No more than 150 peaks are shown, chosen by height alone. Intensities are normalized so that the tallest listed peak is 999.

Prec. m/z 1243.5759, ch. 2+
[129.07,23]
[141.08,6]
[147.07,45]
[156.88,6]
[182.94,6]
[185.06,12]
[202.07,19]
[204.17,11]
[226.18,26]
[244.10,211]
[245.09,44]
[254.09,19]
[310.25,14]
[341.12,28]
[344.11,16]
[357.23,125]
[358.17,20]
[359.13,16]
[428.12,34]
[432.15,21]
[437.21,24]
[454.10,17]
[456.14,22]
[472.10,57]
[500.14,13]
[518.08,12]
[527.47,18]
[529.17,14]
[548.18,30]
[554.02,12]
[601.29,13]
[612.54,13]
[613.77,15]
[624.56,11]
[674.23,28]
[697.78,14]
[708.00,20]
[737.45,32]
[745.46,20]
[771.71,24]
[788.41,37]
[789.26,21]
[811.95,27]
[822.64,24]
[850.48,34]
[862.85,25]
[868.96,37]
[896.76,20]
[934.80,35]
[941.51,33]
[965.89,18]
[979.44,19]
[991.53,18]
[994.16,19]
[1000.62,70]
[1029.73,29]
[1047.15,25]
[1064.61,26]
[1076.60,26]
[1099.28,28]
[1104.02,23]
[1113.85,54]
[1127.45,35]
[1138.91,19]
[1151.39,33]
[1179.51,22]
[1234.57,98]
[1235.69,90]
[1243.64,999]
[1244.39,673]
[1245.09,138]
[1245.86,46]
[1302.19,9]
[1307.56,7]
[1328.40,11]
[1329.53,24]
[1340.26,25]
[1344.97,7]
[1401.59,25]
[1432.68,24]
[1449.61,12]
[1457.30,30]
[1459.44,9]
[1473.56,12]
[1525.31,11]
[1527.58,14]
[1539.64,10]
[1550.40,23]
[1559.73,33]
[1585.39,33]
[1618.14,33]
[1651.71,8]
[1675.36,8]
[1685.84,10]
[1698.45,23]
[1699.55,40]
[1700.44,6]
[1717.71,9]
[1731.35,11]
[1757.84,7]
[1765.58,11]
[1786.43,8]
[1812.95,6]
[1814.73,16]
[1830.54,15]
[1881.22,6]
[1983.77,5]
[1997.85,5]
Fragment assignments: 129.07 y1-H2O+, 147.07 y1+, 156.88 a2+, 185.06 b2+, 226.18 y2-H2O+, 244.10 y2+ or a3+, 254.09 b3-H2O+, 341.12 b4-H2O+, 357.23 y3+, 358.17 y3+ iso1, 454.10 y4-H2O+, 472.10 y4+, 674.23 y6+, 788.41 y7+, 789.26 y7+ iso1, 941.51 b9+, 1064.61 y18++, 1127.45 b10+, 1151.39 y20++, 1234.57 precursor-H2O++, 1328.40 b12+, 1527.58 y13-H2O+, 1585.39 b14+, 1997.85 b18-NH3+
Best candidate: (ac)-AASSEPAREWSNEQLNSDDLPK (near certain, 98%)
Calculated monoisotopic mass: 2485.1357 Da
Matched intensity: 22%
Cleavages seen: 11 of 21
From protein: peptidylprolyl isomerase (fkbp3.L, Q3B8M1)
Taxon: Xenopus laevis
Stretches of unproven order: A1-A2, E5-E9, S11-N12, E13-Q14, S17-D18, L20-P21

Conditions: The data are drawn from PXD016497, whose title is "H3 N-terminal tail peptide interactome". Species of origin: Xenopus laevis. Experimental condition: material: egg extract; extract: biotinylated H3.3 N-terminal tail peptide pull-down, streptavidin beads. Proteins were subjected to digestion with trypsin. Fragmentation was carried out by HCD, with Orbitrap Fusion as the instrument. Low-resolution MS/MS; allow 0.5 m/z on fragment masses.